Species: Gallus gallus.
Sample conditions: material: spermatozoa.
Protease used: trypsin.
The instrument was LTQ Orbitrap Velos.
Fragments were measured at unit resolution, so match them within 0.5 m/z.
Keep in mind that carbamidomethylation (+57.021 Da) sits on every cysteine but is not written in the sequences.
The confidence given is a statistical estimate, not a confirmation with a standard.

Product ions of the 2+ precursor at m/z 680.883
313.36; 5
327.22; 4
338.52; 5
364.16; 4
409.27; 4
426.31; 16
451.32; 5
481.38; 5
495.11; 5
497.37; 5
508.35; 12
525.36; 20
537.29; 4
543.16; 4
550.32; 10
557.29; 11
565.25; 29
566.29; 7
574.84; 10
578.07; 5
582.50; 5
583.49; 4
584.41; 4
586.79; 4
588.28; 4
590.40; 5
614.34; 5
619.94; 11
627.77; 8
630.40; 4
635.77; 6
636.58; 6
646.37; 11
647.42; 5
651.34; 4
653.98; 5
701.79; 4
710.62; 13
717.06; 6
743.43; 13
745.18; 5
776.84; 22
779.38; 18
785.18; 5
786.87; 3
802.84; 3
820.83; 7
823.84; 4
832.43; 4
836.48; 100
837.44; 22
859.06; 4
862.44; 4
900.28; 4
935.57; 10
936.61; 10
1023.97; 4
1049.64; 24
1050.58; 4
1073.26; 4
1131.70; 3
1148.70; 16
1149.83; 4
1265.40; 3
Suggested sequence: LVVNVGVDGGLYR, secure
Modified residues: none | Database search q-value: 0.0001 | From protein: hexokinase (HK3, A0A8V0Y5M6) | Taxon: Gallus gallus
Annotation:
313.36; 5 = unassigned
327.22; 4 = unassigned
338.52; 5 = unassigned
364.16; 4 = unassigned
409.27; 4 = b4-NH3
426.31; 16 = b4
451.32; 5 = y3
481.38; 5 = unassigned
495.11; 5 = unassigned
497.37; 5 = a5
508.35; 12 = y4 or b5-NH3
525.36; 20 = b5
537.29; 4 = unassigned
543.16; 4 = unassigned
550.32; 10 = unassigned
557.29; 11 = unassigned
565.25; 29 = y5
566.29; 7 = y5 iso1
574.84; 10 = y11++
578.07; 5 = unassigned
582.50; 5 = b6
583.49; 4 = unassigned
584.41; 4 = unassigned
586.79; 4 = unassigned
588.28; 4 = unassigned
590.40; 5 = unassigned
614.34; 5 = unassigned
619.94; 11 = unassigned
627.77; 8 = unassigned
630.40; 4 = unassigned
635.77; 6 = unassigned
636.58; 6 = unassigned
646.37; 11 = unassigned
647.42; 5 = unassigned
651.34; 4 = unassigned
653.98; 5 = unassigned
701.79; 4 = unassigned
710.62; 13 = unassigned
717.06; 6 = unassigned
743.43; 13 = unassigned
745.18; 5 = unassigned
776.84; 22 = unassigned
779.38; 18 = y7
785.18; 5 = unassigned
786.87; 3 = unassigned
802.84; 3 = unassigned
820.83; 7 = unassigned
823.84; 4 = unassigned
832.43; 4 = unassigned
836.48; 100 = y8
837.44; 22 = y8 iso1
859.06; 4 = unassigned
862.44; 4 = unassigned
900.28; 4 = unassigned
935.57; 10 = y9
936.61; 10 = unassigned
1023.97; 4 = unassigned
1049.64; 24 = y10
1050.58; 4 = y10 iso1
1073.26; 4 = unassigned
1131.70; 3 = y11-NH3
1148.70; 16 = y11
1149.83; 4 = y11 iso1
1265.40; 3 = unassigned